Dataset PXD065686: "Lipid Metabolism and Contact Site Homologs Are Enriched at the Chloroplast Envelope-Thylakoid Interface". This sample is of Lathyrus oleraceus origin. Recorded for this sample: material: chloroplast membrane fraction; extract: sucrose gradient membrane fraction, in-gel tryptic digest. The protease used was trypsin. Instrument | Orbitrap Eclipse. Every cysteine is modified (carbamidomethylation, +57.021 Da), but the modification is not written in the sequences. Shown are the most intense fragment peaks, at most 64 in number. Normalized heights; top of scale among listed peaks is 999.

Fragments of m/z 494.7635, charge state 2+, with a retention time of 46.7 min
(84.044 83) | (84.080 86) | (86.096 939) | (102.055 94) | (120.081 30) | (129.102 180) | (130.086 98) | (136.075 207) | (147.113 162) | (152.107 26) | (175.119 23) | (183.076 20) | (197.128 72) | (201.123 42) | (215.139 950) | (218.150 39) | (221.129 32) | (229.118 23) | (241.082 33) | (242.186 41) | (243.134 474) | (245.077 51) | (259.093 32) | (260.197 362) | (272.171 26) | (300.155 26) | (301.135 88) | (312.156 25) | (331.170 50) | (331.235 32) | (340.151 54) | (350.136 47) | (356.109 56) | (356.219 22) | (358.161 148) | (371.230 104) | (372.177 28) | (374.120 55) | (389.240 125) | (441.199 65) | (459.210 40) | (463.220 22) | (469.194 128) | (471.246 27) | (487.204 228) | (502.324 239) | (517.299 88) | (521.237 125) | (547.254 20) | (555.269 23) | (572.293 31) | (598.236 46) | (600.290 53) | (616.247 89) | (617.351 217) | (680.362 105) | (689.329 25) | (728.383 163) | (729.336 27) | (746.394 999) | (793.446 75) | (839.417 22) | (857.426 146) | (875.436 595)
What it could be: {"LEEDLELK": "99%"}
Modified residues: none; Chemical formula: C43H73N9O17; Cleavages seen: 7 of 7; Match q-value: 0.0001; Protein: ATP synthase 24 kDa subunit, mitochondrial (KIW84_071369, A0A9D4VI41); Location: 277-284; Residues the ladder does not order: none
Assignments: y1 = 147.113, y2 = 260.197, y3 = 389.240, y4 = 502.324, y5 = 617.351, y6 = 746.394, y7 = 875.436, b2 = 243.134, b3 = 372.177, b4 = 487.204, b5 = 600.290, b6 = 729.336, y1-H2O = 129.102, y1-NH3 = 130.086, y2-H2O = 242.186, y3-H2O = 371.230, y6-H2O = 728.383, y7-H2O = 857.426, b4-H2O = 469.194, a2 = 215.139, a4 = 459.210, a5 = 572.293, DL-CO internal = 201.123, DL internal = 229.118, EE-H2O internal = 241.082, ED internal = 245.077, EE internal = 259.093, EDL-H2O internal = 340.151, EED-H2O internal = 356.109, LEL internal = 356.219, EDL internal = 358.161, EED internal = 374.120, DLEL internal = 471.246, imm(E-H2O) = 84.044, imm(K-NH3) = 84.080, imm(L/I) = 86.096, imm(E) = 102.055